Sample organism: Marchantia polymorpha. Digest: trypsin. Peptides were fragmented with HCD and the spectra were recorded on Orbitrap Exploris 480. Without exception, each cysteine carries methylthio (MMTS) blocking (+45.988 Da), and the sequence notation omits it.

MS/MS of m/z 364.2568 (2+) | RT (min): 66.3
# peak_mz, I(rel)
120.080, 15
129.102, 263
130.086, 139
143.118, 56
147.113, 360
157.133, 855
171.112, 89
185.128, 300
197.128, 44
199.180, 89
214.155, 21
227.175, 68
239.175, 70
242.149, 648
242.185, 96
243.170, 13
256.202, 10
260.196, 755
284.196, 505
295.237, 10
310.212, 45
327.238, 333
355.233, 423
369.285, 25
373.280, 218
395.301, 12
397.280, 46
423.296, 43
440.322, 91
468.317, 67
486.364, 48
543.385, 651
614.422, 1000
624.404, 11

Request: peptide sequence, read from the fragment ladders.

With m/z 364.2568 and charge 2+, the precursor has a neutral mass of 726.499 Da.

y ladder as read from the C-terminus, with water plus a proton (19.018) as the base:
y1 147.113: +128.095 = K
y2 260.196: +113.083 = L/I
y3 373.280: +113.084 = L/I
y4 486.364: +113.084 = L/I
y5 543.385: +57.021 = G
y6 614.422: +71.037 = A
Step from the final y ion to the whole peptide (MH+): 113.08 = L/I

Stepping through the b ions from the N-terminus, beginning from a proton (1.007):
b2 185.128: +184.121 = maybe A + L/I; order not shown
b3 242.149: +57.021 = G
b4 355.233: +113.084 = L/I
b5 468.317: +113.084 = L/I
Spacing between the final b ion and MH+ minus water: 241.18 = maybe K + L/I; order not shown

The peptide comes out as LAGLILK, calculated mass 726.500 Da. The mass differences alone cannot distinguish L from I.

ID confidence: 95%
Fragment assignments: y6 (614.422); a2 (157.133); y2 (260.196); y5 (543.385); b3 (242.149); internal-GLI (284.196); b4 (355.233); y1 (147.113); a4 (327.238); b2 (185.128); y1-18 (129.102); y3 (373.280); y1-17 (130.086); y2-18 (242.185); a5 (440.322); internal-GL (171.112); internal-LI-28 (199.180); internal-LI (227.175); b5 (468.317); internal-GL-28 (143.118); y4 (486.364); internal-GLIL (397.280); a3 (214.155); y2-17 (243.170)